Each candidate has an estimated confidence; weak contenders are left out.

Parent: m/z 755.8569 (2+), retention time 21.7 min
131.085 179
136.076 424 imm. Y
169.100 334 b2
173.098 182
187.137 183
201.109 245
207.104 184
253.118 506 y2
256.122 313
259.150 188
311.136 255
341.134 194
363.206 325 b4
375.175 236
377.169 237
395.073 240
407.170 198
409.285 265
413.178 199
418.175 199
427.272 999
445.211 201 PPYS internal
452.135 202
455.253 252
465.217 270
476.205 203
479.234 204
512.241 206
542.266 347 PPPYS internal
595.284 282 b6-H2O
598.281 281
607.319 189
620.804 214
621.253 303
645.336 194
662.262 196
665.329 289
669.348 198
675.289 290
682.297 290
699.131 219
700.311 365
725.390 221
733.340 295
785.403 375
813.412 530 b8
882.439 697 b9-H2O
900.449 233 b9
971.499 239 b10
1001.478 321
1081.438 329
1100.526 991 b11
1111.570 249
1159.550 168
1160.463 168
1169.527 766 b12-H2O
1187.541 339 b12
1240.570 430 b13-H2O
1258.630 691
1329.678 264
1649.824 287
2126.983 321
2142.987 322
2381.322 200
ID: APPPYSSISAESAAY (firm, 99%)
Modifications: none
Precursor error: +0.3 ppm
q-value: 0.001
Protein match: NEDD4 family-interacting protein 1 (NDFIP1, Q9BT67)
Protein positions: 38-52
Taxon: Homo sapiens
Neutral mass: 1509.699 Da
Residues the ladder does not order: A1-P2, Y5-I8, A14-Y15

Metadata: Sample source (organism): Homo sapiens. Sample details: run type: fraction series; strain: IHW09052; material: HLA-homozygous B lymphoblastoid cells; medium: RPMI with 15% fetal bovine serum and sodium pyruvate; extract: HLA-DQ-bound peptides (SPVL3 antibody affinity eluate); fraction: RP-HPLC fraction 20. Digestion: none; peptides measured without protease treatment. Measured on TripleTOF 5600.